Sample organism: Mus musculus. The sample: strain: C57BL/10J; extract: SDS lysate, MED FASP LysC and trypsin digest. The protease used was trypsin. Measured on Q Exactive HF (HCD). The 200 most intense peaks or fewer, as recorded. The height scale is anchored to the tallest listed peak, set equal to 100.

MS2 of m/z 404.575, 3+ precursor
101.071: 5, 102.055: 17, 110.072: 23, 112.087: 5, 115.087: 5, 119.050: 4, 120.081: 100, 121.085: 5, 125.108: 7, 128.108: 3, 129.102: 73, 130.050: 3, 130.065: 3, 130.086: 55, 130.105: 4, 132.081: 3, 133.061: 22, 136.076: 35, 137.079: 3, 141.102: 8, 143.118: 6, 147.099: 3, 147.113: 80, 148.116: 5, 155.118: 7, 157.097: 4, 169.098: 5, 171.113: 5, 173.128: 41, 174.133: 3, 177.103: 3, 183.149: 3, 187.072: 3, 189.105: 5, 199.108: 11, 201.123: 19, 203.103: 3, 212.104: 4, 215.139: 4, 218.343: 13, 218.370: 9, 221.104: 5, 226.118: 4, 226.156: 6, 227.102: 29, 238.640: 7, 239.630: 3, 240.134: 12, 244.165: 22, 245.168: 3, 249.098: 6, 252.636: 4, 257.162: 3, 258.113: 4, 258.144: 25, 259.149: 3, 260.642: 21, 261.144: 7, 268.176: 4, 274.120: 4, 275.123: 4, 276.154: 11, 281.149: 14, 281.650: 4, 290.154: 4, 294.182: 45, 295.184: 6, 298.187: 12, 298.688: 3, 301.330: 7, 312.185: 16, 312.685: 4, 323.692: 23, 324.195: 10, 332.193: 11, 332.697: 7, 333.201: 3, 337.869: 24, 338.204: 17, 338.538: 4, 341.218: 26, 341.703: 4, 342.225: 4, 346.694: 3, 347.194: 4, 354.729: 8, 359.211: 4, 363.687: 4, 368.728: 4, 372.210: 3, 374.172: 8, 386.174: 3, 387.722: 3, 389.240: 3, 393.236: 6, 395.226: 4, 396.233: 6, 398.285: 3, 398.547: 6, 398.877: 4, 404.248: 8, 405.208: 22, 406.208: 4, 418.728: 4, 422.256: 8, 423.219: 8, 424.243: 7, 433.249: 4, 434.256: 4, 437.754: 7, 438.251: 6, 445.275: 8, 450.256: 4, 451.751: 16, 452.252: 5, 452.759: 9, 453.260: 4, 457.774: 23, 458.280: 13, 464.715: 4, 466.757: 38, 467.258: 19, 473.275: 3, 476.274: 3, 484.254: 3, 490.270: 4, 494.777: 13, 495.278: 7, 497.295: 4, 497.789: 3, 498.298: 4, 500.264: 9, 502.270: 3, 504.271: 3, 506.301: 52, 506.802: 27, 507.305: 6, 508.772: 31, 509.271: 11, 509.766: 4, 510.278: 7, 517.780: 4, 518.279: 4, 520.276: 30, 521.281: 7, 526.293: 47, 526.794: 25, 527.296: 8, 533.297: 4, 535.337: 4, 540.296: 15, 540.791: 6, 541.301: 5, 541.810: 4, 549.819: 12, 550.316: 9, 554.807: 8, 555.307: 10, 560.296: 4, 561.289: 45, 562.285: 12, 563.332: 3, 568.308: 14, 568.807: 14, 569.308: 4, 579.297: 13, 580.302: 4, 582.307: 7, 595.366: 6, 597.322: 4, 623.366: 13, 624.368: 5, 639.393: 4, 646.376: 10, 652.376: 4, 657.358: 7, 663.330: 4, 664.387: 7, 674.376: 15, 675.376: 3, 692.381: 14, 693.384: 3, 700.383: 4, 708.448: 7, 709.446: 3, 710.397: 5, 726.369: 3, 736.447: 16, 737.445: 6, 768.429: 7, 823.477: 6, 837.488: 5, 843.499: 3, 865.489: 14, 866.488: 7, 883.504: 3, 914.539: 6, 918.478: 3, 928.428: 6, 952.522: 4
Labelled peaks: immonium E (102.055); immonium R-NH3 (112.087); y1-H2O (129.102); y1-NH3 (130.086); y1 (147.113); y1 isotope (148.116); a2 (173.128); a2 isotope (174.133); b2 (201.123); PAA internal (240.134); y2-H2O (258.144); y2-H2O isotope (259.149); y2 (276.154); y9+++ (337.869); y9+++ isotope (338.204); y9+++ 2nd isotope (338.538); NIL internal (341.218); NIL internal isotope (342.225); b7-H2O++ (346.694); y3-NH3 (372.210); y3 (389.240); PAAR internal (396.233); y7++ (422.256); y8++ (457.774); y8++ isotope (458.280); y9-H2O++ (497.295); y9-NH3++ (497.789); y9++ (506.301); y9++ isotope (506.802); y9++ 2nd isotope (507.305); PAARN internal (510.278); y10++ (549.819); y10++ isotope (550.316); PAARNI internal (623.366); PAARNI internal isotope (624.368); b7-H2O (692.381); b7-H2O isotope (693.384); b7 (710.397); b8 (823.477); y7 (843.499); y8 (914.539)
Proposed peptides:
#1 LSPAARNILEK: secure
PTMs: none
Formula: C53H94N16O16
Calculated monoisotopic mass: 1210.7034 Da
Share of listed intensity explained: 32%
Cleavages seen: 8 of 10
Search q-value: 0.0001
Source protein: Pyruvate dehydrogenase protein X component, mitochondrial (Pdhx, Q8BKZ9)
Organism: Mus musculus
Measured neutral mass: 1210.703 Da
Order not fixed by the main ion series: A5-N7